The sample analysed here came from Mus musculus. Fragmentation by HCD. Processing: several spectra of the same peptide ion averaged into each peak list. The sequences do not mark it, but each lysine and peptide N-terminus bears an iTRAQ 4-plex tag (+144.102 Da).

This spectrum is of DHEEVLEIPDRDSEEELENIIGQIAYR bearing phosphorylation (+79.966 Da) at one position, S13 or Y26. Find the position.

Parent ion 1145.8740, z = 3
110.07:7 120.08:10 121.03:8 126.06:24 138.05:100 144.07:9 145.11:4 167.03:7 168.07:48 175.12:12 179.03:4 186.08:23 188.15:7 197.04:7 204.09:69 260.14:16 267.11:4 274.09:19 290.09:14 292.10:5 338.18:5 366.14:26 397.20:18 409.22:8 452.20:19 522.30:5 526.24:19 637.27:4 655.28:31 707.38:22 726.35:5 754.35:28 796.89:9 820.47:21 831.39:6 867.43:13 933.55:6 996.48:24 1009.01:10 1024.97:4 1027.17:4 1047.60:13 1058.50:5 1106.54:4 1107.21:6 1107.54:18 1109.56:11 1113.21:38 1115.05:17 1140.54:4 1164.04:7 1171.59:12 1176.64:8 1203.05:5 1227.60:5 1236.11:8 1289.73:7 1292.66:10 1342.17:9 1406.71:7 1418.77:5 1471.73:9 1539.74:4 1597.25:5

S13 accounts for y6 at 707.38, y7 at 820.47 and y9 at 1047.60, which Y26 cannot do. The modified site is S13, giving DHEEVLEIPDRDS[Phospho]EEELENIIGQIAYR.

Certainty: 99%
What each peak is: 110.07 [imm(H)], 145.11 [cleaved tag], 175.12 [y1], 260.14 [b1], 267.11 [internal HE], 338.18 [y2], 397.20 [b2], 409.22 [y3], 522.30 [y4], 526.24 [b3], 637.27 [b4-H2O], 655.28 [b4], 707.38 [y6], 726.35 [a5], 754.35 [b5], 796.89 [b12^2+], 820.47 [y7], 831.39 [b13-H3PO4^2+], 867.43 [b6], 933.55 [y8], 996.48 [b7], 1009.01 [y17-H3PO4^2+], 1024.97 [b16-H3PO4^2+], 1047.60 [y9], 1109.56 [b8], 1113.21 [parent-H3PO4^3+], 1115.05 [y19-H3PO4^2+], 1164.04 [y19^2+], 1171.59 [y20-H3PO4^2+], 1176.64 [y10], 1203.05 [b19-H3PO4^2+], 1236.11 [y21-H3PO4^2+], 1289.73 [y11], 1292.66 [y22-H3PO4^2+], 1406.71 [y24-H3PO4^2+], 1418.77 [y12], 1539.74 [y26-H3PO4^2+]